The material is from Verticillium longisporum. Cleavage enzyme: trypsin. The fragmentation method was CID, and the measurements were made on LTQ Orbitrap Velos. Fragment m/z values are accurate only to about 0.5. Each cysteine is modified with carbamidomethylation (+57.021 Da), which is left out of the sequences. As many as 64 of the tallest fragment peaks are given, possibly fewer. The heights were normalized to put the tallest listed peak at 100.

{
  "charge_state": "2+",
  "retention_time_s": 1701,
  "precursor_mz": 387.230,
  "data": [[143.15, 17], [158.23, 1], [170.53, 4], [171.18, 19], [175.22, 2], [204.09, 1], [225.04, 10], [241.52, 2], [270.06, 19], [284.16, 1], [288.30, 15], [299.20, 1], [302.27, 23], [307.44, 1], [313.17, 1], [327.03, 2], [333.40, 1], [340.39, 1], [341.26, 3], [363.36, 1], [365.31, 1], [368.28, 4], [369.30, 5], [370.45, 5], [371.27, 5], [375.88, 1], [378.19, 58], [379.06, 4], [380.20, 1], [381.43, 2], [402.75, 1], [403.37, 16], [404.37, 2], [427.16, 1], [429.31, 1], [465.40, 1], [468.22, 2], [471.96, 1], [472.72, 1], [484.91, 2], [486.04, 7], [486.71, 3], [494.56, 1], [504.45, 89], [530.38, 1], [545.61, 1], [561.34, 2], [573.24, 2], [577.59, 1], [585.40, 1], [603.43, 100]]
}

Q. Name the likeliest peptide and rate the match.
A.
#1 GLVTDLR (confidence 99%)

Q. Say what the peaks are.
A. a2 = 143.15; b2 = 171.18; y1 = 175.22; y2 = 288.30; y5²⁺ = 302.27; b4 = 371.27; precursor-H2O²⁺ = 378.19; y3 = 403.37; y3 isotope = 404.37; y4 = 504.45; y5 = 603.43

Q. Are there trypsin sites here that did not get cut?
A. No site was missed.

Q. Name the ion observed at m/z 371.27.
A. The peak at m/z 371.27 is assigned to b4, which represents the first 4 residues (GLVT), charge 1+.

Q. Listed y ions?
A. y1, y2, y3, y4 and y5.